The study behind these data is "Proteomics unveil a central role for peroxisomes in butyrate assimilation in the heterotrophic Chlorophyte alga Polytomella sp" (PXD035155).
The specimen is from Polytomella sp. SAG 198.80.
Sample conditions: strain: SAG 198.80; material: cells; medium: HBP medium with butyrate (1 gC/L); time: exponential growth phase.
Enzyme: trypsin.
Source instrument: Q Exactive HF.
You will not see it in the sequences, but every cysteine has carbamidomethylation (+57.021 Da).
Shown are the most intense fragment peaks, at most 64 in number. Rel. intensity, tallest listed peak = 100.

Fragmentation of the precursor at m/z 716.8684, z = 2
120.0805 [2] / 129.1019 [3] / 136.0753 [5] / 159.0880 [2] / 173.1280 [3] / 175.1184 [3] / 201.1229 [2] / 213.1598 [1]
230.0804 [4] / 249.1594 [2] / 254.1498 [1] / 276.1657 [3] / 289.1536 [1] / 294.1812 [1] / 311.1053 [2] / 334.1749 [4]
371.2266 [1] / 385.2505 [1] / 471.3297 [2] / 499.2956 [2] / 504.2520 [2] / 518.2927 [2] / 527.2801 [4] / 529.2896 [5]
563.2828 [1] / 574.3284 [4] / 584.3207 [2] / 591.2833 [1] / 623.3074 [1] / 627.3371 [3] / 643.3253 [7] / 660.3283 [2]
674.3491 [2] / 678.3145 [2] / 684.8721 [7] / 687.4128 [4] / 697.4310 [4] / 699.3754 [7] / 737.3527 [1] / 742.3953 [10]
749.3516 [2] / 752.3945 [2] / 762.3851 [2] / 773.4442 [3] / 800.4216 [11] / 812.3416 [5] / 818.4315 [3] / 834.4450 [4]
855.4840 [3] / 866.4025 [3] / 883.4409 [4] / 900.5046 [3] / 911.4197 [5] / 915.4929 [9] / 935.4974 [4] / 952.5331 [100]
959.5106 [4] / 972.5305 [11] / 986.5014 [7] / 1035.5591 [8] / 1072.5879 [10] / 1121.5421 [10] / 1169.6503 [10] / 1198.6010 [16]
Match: AVYM(+15.99)PLVNPAWR
Match probability: 0.90
Alternatives: none in contention
PTMs: oxidation on M4; Elemental formula: C67H101N17O16S; Calculated mass: 1431.7333 Da; Mass error: -7.7 ppm; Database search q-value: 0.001; Order not fixed by the main ion series: A1-Y3, P9-W11
Labelled peaks: 175.1184 y1 | 529.2896 y4 | 643.3253 y5 | 742.3953 y6 | 855.4840 y7 | 952.5331 y8 | 334.1749 b3 | 935.4974 y8-NH3 | 623.3074 y10-NH3++ | 684.8721 p-CH4SO++ | 213.1598 int LV | 311.1053 int YM(+15.99) | 136.0753 Y immonium